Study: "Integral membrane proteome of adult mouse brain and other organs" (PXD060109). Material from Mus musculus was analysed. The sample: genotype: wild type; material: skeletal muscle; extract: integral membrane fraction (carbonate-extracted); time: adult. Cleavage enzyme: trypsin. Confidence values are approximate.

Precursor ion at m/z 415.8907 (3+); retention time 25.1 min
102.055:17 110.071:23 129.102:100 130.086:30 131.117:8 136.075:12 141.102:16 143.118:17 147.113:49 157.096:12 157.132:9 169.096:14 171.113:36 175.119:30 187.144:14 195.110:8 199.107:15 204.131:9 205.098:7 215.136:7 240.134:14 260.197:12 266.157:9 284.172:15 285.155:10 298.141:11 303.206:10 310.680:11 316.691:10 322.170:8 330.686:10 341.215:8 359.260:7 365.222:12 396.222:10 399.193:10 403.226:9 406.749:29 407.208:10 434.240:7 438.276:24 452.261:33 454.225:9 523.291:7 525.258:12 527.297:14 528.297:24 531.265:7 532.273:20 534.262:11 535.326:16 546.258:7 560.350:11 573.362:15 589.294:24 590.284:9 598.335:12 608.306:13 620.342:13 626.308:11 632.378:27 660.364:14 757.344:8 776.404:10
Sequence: (fo)-AKPAETPAPAHK
Posterior probability: 80%
Measured neutral mass: 1244.650 Da
Peak annotations:
147.11,y1
284.17,y2
452.26,y4
523.29,y5
620.34,y6
310.68,y6(2+)
396.22,b4
525.26,b5
626.31,b6
129.10,y1-H2O
130.09,y1-NH3
266.16,y2-H2O
608.31,b6-H2O
776.40,b8-H2O
240.13,internal APA
298.14,internal PAE
102.06,immonium E
110.07,immonium H